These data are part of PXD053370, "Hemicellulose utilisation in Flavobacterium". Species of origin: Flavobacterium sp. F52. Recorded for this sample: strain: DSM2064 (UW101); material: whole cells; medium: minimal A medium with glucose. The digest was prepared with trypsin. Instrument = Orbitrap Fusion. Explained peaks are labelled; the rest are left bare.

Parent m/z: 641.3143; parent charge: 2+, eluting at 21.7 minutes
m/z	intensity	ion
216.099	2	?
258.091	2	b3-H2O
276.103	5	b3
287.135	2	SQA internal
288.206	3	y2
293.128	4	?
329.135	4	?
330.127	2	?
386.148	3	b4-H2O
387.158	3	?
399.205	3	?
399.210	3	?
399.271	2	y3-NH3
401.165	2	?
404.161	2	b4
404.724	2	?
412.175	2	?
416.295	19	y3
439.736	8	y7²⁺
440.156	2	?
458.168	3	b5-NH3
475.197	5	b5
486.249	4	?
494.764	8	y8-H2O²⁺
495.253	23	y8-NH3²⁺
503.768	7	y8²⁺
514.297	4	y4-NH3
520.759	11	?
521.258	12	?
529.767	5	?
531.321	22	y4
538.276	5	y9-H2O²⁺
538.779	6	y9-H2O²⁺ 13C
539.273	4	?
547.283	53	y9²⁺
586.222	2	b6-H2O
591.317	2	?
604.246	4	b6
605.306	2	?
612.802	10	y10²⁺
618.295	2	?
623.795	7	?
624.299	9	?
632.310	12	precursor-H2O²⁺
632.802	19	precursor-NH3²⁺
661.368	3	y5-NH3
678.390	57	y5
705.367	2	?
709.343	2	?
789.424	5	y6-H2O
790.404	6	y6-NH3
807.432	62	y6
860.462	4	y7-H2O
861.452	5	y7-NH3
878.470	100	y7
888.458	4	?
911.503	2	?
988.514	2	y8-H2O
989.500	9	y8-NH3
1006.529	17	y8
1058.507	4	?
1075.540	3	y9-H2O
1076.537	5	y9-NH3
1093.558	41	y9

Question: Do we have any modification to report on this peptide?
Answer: None to report.

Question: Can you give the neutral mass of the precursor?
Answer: In daltons, 1280.614, from (m/z − 1.00728) × 2.

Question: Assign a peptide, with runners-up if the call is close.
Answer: GMSQAEFDKLR [firm, 99%]